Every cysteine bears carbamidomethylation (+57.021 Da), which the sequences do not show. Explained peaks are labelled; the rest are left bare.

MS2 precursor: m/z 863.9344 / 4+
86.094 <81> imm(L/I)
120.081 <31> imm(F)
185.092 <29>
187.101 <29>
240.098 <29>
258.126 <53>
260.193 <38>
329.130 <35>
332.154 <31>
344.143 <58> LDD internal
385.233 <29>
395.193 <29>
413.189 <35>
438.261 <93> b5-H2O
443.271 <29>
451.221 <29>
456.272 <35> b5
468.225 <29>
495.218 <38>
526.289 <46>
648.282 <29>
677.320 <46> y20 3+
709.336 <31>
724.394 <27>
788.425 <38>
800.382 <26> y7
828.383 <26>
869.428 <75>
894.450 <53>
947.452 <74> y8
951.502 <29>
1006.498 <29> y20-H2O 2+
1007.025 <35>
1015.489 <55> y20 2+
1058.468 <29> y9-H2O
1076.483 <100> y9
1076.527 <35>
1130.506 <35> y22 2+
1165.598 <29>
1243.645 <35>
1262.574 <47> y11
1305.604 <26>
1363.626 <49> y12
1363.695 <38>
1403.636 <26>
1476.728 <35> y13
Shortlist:
1. VVSIGVPVSELLDDPSGPAGSLTSVEFCGGTHLR 0.60
Neutral mass: 3451.708 Da

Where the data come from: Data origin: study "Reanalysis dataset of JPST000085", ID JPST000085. Sample: Homo sapiens. The sample: strain: 585A1 induced pluripotent stem cell line; material: cells. The proteins had been digested by trypsin. Recorded on TripleTOF 5600.